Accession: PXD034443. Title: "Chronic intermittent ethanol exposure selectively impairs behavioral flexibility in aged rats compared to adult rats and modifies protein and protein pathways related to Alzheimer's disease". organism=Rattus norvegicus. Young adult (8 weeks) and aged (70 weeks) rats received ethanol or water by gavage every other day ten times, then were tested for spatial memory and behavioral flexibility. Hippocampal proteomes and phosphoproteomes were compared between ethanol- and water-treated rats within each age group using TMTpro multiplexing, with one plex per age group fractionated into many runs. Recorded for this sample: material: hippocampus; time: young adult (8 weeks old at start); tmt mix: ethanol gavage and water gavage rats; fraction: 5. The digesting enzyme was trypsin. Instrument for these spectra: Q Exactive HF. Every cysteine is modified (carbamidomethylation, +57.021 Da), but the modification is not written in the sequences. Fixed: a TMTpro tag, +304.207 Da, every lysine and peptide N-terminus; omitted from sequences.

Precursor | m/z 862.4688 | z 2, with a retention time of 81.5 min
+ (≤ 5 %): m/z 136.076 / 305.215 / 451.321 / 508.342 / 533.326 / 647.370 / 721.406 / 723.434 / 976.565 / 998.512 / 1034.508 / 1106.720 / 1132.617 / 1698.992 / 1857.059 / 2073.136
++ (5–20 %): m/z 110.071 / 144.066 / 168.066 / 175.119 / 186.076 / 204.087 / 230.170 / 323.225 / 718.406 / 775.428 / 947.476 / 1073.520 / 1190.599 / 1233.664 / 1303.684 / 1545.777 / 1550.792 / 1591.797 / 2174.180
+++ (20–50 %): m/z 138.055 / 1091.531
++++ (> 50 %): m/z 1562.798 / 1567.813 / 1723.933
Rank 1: GETASLLCNISVR
How sure: probable
Alternative assignments: n/a
Precursor error: -1.7 ppm
Explained intensity: 26%
Bond coverage: 4 of 12
Precursor neutral mass: 1722.923 Da
Stretches of unproven order: G1-E2, A4-L7, C8-V12
Peaks accounted for:
175.12  y1
305.22  intact tag
976.57  b7
1132.62  y10
1233.66  y11
1723.93  precursor